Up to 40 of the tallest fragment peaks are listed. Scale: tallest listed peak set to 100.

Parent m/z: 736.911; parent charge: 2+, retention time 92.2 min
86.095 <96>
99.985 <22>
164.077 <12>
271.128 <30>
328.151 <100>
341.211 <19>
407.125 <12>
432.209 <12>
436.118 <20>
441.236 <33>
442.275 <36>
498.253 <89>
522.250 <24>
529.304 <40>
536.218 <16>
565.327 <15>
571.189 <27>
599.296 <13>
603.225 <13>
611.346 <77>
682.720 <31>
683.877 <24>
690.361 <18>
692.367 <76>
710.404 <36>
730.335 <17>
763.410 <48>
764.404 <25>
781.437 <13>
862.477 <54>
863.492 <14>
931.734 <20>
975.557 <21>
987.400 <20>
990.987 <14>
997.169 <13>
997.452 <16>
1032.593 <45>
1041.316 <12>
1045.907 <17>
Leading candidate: [Formyl]-ELGIGIVAYSPLGR [0.90]
Mods: formylation on the N-terminus
Molecular formula: C67H109N17O20
Bond coverage: 9 of 13
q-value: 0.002
Measured neutral mass: 1471.807 Da
Peak identities: 442.275 (y4), 529.304 (y5), 692.367 (y6), 763.410 (y7), 862.477 (y8), 975.557 (y9), 1032.593 (y10), 271.128 (b2), 328.151 (b3), 441.236 (b4), 498.253 (b5), 611.346 (b6), 710.404 (b7), 781.437 (b8), 86.095 (immonium L/I)

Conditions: Species sampled: Morus alba. Sample conditions: material: suspension culture cells; extract: total protein, phenol extraction, tryptic digest; treatment: control (unelicited); time: 72 h. Digest: trypsin. Fragmentation: CID; instrument: 6550 iFunnel Q-TOF LC/MS.